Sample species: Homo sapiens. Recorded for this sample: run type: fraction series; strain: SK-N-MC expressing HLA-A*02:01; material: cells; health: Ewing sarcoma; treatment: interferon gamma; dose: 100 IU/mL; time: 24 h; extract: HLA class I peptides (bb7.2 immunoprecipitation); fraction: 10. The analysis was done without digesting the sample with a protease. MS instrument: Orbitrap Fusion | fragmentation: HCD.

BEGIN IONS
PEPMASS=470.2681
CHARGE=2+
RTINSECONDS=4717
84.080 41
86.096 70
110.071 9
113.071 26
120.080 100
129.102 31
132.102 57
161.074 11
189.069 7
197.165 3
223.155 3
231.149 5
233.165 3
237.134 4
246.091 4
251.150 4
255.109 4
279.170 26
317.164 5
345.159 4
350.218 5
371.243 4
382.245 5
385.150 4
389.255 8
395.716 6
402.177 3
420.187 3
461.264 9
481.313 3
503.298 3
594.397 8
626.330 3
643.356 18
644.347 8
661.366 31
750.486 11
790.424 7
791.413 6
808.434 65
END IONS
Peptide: KLFNGTFL (high)
Modified residues: none
Calculated monoisotopic mass: 938.5226 Da
Explained intensity: 72%
Cleavages seen: 4 of 7
Observed mass: 938.522 Da
Stretches of unproven order: K1-F3, G5-T6
Fragment ions:
immonium F: 120.080
immonium L/I: 86.096
b7: 808.434
y1: 132.102
immonium K-NH3: 84.080
b6: 661.366
y2: 279.170
b6-H2O: 643.356
precursor-H2O²⁺: 461.264
b3: 389.255
b7-H2O: 790.424
b7-H2O²⁺: 395.716
b7-NH3: 791.413
b3-H2O: 371.243
b4: 503.298
int FNGT: 420.187
Likely also present: GMGVIVHII [z=2] - b2 189.069, b3 246.091, b4 345.159, y3 382.245, y4 481.313, y5 594.397, y7 750.486